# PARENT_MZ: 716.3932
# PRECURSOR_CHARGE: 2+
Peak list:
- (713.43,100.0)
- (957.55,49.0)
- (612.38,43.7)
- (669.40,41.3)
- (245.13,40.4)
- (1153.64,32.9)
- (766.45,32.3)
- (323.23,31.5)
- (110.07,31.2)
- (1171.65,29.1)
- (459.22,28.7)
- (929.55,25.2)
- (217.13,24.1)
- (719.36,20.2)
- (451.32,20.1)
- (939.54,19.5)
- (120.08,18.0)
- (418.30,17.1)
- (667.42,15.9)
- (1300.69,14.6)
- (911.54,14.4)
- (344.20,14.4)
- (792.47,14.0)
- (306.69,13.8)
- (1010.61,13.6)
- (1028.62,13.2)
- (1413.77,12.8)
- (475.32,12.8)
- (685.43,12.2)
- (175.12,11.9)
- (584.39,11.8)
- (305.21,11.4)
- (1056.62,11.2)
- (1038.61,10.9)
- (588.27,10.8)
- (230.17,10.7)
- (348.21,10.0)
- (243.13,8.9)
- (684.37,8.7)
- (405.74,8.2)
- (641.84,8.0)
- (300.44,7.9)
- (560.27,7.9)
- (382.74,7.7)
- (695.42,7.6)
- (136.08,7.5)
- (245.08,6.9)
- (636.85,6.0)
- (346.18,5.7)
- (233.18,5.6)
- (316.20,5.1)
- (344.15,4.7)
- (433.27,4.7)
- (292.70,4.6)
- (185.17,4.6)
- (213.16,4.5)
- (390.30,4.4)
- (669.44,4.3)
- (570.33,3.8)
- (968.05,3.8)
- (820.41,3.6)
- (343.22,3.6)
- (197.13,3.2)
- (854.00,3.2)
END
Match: (tmtpro)-LGHTPFVDEL, 0.99
Mods: a TMTpro tag on the N-terminus; Elemental formula: C60[13C]7H103N13[15N]2O19; Calculated monoisotopic mass: 1430.7730 Da; Precursor error: -0.8 ppm; Matched intensity: 67%; Cleavages seen: 9 of 9; Protein: Cytochrome b-c1 complex subunit 2, mitochondrial (UQCRC2, P22695); Species: Homo sapiens; Precursor neutral mass: 1430.772 Da; Specificity: one end was not made by the enzyme
Fragment matches: 713.43: b4; 957.55: b6; 612.38: b3; 245.13: int. PF; 1153.64: b8-H2O; 110.07: imm(H); 1171.65: b8; 459.22: int. PFVD; 929.55: a6; 217.13: int. PF-CO; 719.36: y6; 939.54: b6-H2O; 120.08: imm(F); 418.30: b1; 1300.69: b9; 344.20: int. PFV; 792.47: b5-H2O; 1028.62: a7; 475.32: b2; 685.43: a4; 584.39: a3; 305.21: tag ion; 1056.62: b7; 1038.61: b7-H2O; 588.27: int. PFVDE; 243.13: y2-H2O; 405.74: b5^2; 641.84: b9-H2O^2; 695.42: b4-H2O; 245.08: int. DE; 346.18: int. TPF; 344.15: int. VDE; 390.30: a1; 820.41: y7

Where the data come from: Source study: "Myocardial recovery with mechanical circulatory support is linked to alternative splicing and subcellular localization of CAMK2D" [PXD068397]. The analysed material came from Homo sapiens. Cleaved with trypsin. The instrument was Q Exactive HF-X. Charge deconvolution was applied to those fragments whose charge was readable.